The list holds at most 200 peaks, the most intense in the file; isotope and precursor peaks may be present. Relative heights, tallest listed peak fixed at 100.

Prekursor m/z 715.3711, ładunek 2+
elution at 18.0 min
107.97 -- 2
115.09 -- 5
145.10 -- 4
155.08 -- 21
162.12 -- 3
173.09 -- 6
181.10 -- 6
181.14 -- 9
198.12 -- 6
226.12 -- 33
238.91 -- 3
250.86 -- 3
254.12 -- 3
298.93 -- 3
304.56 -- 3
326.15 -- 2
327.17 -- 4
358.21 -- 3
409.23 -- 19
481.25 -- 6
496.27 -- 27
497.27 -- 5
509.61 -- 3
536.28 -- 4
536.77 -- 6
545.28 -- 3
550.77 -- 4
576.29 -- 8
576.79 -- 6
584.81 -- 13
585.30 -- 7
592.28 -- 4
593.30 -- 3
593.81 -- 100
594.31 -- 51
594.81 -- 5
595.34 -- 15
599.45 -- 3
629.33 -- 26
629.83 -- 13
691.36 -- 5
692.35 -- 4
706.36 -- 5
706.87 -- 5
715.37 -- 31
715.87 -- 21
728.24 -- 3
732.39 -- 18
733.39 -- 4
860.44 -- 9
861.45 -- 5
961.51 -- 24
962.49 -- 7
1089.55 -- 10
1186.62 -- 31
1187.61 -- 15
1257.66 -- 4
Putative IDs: {"ATAPQTQHVSPMR(+6)": "high"}
Chemical formula: C53[13C]6H98N20O19S
Error: +2.6 ppm
Share of listed intensity explained: 88%
Cleavages seen: 10 of 12
From protein: Elongation factor 1-delta (EEF1D, P29692)
Observed mass: 1428.728 Da
Order not fixed by the main ion series: A1-T2, P11-M12
Peak assignments:
y10^2+ 593.81
y10^2+ M+1 594.31
b3-H2O 226.12
parent^2+ 715.37
y10 1186.62
y4 496.27
y11^2+ 629.33
y8 961.51
parent^2+ M+1 715.87
b2-H2O 155.08
y3 409.23
y6 732.39
y5 595.34
y10 M+1 1187.61
y11^2+ M+1 629.83
y10-H2O^2+ 584.81
y9 1089.55
y7 860.44
y1 181.14
y10-NH3^2+ 585.30
b2 173.09
y9-NH3^2+ 536.77
y8^2+ 481.25
y10^2+ M+2 594.81
y4 M+1 497.27
int. PQTQHV 691.36
parent-H2O^2+ 706.36
y7 M+1 861.45
parent-H2O^2+ M+1 706.87
y9-H2O^2+ 536.28
y11 1257.66
y6 M+1 733.39
a2 145.10
int. PQT 327.17
int. PQTQH 592.28
b11-H2O^2+ 550.77
y9^2+ 545.28

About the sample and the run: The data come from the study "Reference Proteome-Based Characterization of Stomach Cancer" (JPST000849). The sample analysed here came from Homo sapiens. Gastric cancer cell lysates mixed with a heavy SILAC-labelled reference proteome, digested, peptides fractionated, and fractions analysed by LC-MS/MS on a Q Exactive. Recorded for this sample: strain: SNU-16; material: cells; health: stomach cancer; fraction: fraction 6. Enzyme used for proteolysis: trypsin. Spectra from Q Exactive, fragmentation method HCD.